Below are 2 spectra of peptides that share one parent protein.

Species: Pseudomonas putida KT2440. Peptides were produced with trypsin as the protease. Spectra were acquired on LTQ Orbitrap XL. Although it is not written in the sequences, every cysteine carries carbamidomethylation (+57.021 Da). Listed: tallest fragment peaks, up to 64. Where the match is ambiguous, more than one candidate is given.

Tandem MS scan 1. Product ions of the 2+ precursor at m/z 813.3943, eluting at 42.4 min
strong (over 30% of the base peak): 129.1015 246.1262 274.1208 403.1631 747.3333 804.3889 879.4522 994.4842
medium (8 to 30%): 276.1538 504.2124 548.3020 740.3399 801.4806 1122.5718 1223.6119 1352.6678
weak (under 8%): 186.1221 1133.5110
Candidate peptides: {"CLETKDPYASGKEK": 0.99}
Peak assignments: y1-18 129.1015, GK internal 186.1221, a2 246.1262, b2 274.1208, y2 276.1538, b3 403.1631, b4 504.2124, y5 548.3020, b13^2 740.3399, b6 747.3333, prec-18^2 804.3889, y8 879.4522, y9 994.4842, y10 1122.5718, y11 1223.6119, y12 1352.6678

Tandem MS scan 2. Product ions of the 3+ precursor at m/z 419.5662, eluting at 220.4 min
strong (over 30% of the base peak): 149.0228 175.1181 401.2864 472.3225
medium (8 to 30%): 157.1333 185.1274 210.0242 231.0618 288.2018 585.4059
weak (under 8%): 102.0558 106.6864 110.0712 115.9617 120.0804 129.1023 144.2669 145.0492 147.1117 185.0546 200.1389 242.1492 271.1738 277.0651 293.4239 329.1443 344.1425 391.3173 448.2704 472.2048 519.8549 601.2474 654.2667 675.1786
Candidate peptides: {"DDLQEAIALLR": 0.99}
Peak assignments: imm(E) 102.0558, AI-28 internal 157.1333, y1 175.1181, AI internal 185.1274, b2 231.0618, LQ internal 242.1492, y2-17 271.1738, y2 288.2018, QEA internal 329.1443, b3 344.1425, y3 401.2864, y8-18^2 448.2704, b4 472.2048, y4 472.3225, y5 585.4059, b5 601.2474, b6-18 654.2667

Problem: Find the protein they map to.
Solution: Nucleotide-binding protein PP_1352 (PP_1352, P59560).

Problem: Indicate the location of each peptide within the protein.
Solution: CLETKDPYASGKEK (77-90), DDLQEAIALLR (136-146).

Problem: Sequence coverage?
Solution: Coverage by residue: 25 of 161 (16%).